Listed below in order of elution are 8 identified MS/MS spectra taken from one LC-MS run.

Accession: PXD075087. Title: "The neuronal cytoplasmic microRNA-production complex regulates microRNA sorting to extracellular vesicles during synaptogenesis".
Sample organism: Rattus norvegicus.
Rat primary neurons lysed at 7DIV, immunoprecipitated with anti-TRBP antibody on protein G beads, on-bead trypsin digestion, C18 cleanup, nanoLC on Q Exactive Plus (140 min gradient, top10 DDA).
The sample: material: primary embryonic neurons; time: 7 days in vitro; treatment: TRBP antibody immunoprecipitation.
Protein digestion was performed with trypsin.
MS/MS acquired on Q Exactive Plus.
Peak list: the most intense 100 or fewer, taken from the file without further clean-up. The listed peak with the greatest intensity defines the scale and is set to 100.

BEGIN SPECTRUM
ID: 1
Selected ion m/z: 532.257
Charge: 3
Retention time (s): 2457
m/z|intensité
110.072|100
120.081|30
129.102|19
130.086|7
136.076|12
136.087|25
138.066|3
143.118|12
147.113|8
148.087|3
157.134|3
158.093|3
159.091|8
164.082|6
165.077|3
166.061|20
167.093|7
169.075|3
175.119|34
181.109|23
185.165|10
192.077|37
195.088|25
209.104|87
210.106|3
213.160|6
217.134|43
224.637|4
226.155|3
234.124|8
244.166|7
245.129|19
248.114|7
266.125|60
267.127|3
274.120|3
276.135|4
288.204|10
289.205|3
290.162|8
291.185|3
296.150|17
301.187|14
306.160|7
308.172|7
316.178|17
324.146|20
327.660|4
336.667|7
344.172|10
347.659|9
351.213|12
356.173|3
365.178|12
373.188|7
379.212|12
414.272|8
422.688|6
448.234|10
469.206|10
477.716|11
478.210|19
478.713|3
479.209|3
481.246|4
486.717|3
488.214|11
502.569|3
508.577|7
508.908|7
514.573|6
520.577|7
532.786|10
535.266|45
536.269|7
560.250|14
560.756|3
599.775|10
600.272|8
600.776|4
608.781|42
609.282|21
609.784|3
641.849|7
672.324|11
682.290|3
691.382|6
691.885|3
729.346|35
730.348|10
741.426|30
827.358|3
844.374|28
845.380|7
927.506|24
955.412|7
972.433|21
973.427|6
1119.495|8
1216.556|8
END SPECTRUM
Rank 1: AHGIPFQDGHSC[Carbamidomethyl]LR, 0.99
Monoisotopic mass: 1593.7470 Da
Bond coverage: 13 of 13
Protein match: Twinkle mtDNA helicase (Twnk, A0ABK0LFN5)
Residues the ladder does not order: none
Matched peaks:
175.12	y(1)
288.20	y(2)
448.23	y(3)
535.27	y(4)
672.32	y(5)
336.67	y(5)++
729.35	y(6)
365.18	y(6)++
844.37	y(7)
422.69	y(7)++
972.43	y(8)
486.72	y(8)++
1119.50	y(9)
560.25	y(9)++
1216.56	y(10)
608.78	y(10)++
508.58	y(13)+++
209.10	b(2)
266.13	b(3)
379.21	b(4)
158.09	y(1)-NH3
327.66	y(5)-H2O++
356.17	y(6)-H2O++
955.41	y(8)-NH3
477.72	y(8)-H2O++
478.21	y(8)-NH3++
599.78	y(10)-H2O++
248.11	b(3)-H2O
181.11	a(2)
351.21	a(4)
167.09	internal HG-CO
195.09	internal HG
217.13	internal PF-CO
245.13	internal PF
274.12	internal C[Carbamidomethyl]L
276.14	internal FQ
308.17	internal HGI
373.19	internal PFQ
488.21	internal PFQD
682.29	internal PFQDGH
110.07	immonium H
120.08	immonium F
210.11	b(2) isotope
267.13	b(3) isotope
289.21	y(2) isotope
478.71	y(8)-NH3++ isotope
508.91	y(13)+++ isotope
536.27	y(4) isotope
560.76	y(9)++ isotope
600.27	y(10)-H2O++ isotope
600.78	y(10)-H2O++ 2nd isotope
609.28	y(10)++ isotope
609.78	y(10)++ 2nd isotope
730.35	y(6) isotope
845.38	y(7) isotope
Likely interfering peptide: HWGGNVLGPK/2 at m/z 532.79, with y(1) 147.11, y(2) 244.17, y(3) 301.19, b(2) 324.15, y(4) 414.27, y(8) 741.43, y(9) 927.51

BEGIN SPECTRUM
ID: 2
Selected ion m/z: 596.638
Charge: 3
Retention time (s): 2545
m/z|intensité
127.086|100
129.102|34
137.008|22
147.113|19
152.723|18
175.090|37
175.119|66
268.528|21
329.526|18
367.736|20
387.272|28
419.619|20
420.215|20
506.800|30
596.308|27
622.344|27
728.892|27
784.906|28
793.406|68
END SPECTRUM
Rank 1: AMEVDTEERPKDLVR, 0.90
Monoisotopic mass: 1786.8883 Da
Bond coverage: 5 of 14
Residues the ladder does not order: A1-M2, V4-E7, E8-D12, L13-V14
Matched peaks:
175.12	y(1)
387.27	y(3)
506.80	y(8)++
728.89	y(12)++
793.41	y(13)++
784.91	y(13)-NH3++
175.09	a(2)

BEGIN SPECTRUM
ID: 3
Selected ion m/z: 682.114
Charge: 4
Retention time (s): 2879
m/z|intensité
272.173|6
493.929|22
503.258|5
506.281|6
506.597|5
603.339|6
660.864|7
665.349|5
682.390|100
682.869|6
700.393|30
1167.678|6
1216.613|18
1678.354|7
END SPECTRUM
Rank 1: TEEQGAPRPLHPPPPPPVQPPPHPR, 0.90
Monoisotopic mass: 2724.4249 Da
Bond coverage: 6 of 24
Protein match: Apoptotic chromatin condensation inducer in the nucleus (Acin1, E9PST5)
Residues the ladder does not order: T1-H11, P15-Q19, P22-H23, P24-R25
Matched peaks:
272.17	y(2)
506.28	y(4)
603.34	y(5)
700.39	y(6)
1216.61	b(11)
503.26	b(14)+++

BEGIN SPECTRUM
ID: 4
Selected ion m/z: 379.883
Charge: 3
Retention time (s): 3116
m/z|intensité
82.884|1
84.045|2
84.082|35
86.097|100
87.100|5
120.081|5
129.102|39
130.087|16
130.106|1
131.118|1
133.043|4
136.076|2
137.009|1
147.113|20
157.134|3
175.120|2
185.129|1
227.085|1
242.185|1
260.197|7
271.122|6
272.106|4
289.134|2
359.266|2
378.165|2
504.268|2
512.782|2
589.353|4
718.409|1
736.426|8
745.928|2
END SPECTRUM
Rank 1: IC[Carbamidomethyl]KFTEVLK, 0.99
Monoisotopic mass: 1136.6264 Da
Bond coverage: 6 of 8
Residues the ladder does not order: C2-K3, T5-E6
Matched peaks:
147.11	y(1)
260.20	y(2)
359.27	y(3)
589.35	y(5)
736.43	y(6)
512.78	y(8)++
129.10	y(1)-H2O
130.09	y(1)-NH3
242.19	y(2)-H2O
718.41	y(6)-H2O
504.27	y(8)-NH3++
289.13	internal C[Carbamidomethyl]K
378.17	internal FTE
84.05	immonium E-H2O
84.08	immonium K-NH3
86.10	immonium L/I
120.08	immonium F
133.04	immonium C(cam)
87.10	immonium L/I isotope
130.11	y(1)-H2O isotope

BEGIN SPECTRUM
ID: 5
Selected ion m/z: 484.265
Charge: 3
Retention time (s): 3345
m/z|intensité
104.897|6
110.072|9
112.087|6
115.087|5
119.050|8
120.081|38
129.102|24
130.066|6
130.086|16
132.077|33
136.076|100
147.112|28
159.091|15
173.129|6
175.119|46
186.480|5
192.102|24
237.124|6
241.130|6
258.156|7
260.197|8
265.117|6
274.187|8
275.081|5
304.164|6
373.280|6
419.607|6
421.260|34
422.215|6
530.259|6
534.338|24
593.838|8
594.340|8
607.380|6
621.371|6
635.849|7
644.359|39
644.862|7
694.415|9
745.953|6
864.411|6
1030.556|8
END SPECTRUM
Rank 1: YTRPPNTSLFVR, 0.99
Monoisotopic mass: 1449.7728 Da
Bond coverage: 8 of 11
Protein match: Serine and arginine rich splicing factor 12 (Srsf12, A0A8I6A854)
Residues the ladder does not order: P4-T7
Matched peaks:
175.12	y(1)
274.19	y(2)
421.26	y(3)
534.34	y(4)
621.37	y(5)
1030.56	y(9)
593.84	y(10)++
644.36	y(11)++
265.12	b(2)
635.85	y(11)-NH3++
237.12	a(2)
258.16	internal TR
112.09	immonium R-NH3
120.08	immonium F
136.08	immonium Y
594.34	y(10)++ isotope
644.86	y(11)++ isotope

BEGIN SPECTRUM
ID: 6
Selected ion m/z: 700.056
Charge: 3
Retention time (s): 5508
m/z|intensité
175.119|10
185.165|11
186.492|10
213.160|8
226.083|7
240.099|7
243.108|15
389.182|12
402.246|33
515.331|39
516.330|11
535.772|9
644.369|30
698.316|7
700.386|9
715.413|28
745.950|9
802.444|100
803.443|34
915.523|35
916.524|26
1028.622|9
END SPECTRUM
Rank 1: VKTLEEQNQLLSAELGGLR, 0.90
Monoisotopic mass: 2097.1430 Da
Bond coverage: 8 of 18
Protein match: Nestin (Nes, P21263)
Residues the ladder does not order: V1-Q9, G16-L18
Matched peaks:
175.12	y(1)
402.25	y(4)
515.33	y(5)
644.37	y(6)
715.41	y(7)
802.44	y(8)
915.52	y(9)
1028.62	y(10)
535.77	b(9)++
243.11	internal QN
516.33	y(5) isotope
803.44	y(8) isotope
916.52	y(9) isotope

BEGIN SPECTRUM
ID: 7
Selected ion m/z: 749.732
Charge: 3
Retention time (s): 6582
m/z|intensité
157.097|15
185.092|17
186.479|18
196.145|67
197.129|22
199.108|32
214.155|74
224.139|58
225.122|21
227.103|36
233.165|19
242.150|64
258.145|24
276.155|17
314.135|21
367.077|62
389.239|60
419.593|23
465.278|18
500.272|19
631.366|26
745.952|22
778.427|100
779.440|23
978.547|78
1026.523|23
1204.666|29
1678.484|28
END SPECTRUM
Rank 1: QLLQSKEESPESLFLELEK, 0.90
Monoisotopic mass: 2246.1682 Da
Bond coverage: 6 of 18
Protein match: Vir like m6A methyltransferase associated (Virma, D3ZKC9)
Residues the ladder does not order: Q1-L2, L3-E11, S12-L13, L15-E16, E18-K19
Matched peaks:
276.16	y(2)
389.24	y(3)
631.37	y(5)
778.43	y(6)
978.55	y(8)
242.15	b(2)
258.15	y(2)-H2O
500.27	y(4)-H2O
224.14	b(2)-H2O
225.12	b(2)-NH3
465.28	b(4)-H2O
1026.52	b(9)-NH3
214.16	a(2)
157.10	internal SP-CO
185.09	internal SP
199.11	internal PE-CO
227.10	internal PE
314.14	internal ESP

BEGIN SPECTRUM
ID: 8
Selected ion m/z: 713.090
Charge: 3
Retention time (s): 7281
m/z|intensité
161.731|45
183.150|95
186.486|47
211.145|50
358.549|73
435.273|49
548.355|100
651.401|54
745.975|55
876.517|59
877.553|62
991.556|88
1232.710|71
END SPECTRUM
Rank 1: INRLPTPIAGLDNTILFLR, 0.90
Monoisotopic mass: 2136.2419 Da
Bond coverage: 5 of 18
Protein match: LIM and calponin homology domains 1 (Limch1, A0A8I5XVC5)
Residues the ladder does not order: I1-I8, A9-L11, N13-I15, F17-R19
Matched peaks:
435.27	y(3)
548.36	y(4)
876.52	y(7)
991.56	y(8)
1232.71	y(11)
183.15	internal LP-CO
211.15	internal LP